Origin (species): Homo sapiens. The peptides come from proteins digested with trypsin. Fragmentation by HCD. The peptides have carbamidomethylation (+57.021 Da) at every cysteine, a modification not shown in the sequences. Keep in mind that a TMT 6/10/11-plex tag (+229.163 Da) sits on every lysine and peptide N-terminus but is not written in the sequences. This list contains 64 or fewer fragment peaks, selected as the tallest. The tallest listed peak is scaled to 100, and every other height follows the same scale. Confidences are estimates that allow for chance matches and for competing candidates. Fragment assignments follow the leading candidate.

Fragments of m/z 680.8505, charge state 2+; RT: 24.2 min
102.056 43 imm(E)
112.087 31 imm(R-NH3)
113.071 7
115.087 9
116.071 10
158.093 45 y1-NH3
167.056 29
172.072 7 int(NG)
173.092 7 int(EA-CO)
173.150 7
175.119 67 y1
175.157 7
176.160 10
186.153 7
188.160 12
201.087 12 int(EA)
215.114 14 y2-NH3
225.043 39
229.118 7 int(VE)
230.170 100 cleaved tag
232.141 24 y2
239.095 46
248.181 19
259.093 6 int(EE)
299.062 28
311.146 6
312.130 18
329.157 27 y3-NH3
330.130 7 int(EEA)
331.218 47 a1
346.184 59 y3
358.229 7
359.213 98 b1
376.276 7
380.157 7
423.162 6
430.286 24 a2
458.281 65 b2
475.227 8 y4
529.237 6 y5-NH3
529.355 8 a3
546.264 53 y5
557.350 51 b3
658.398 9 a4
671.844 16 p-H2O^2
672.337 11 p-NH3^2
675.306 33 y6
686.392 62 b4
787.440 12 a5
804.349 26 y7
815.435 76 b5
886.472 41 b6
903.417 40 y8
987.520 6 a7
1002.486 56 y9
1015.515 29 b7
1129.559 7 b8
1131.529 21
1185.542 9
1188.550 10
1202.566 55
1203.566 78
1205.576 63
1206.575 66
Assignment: EVVEEAENGR 99%
Elemental formula: C53[13C]4H94N15[15N]O22 | Error: +2.3 ppm | Share of listed intensity explained: 68% | Backbone bonds with an ion: 9 of 9 | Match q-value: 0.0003 | Organism: Homo sapiens | Order not shown by the fragments: none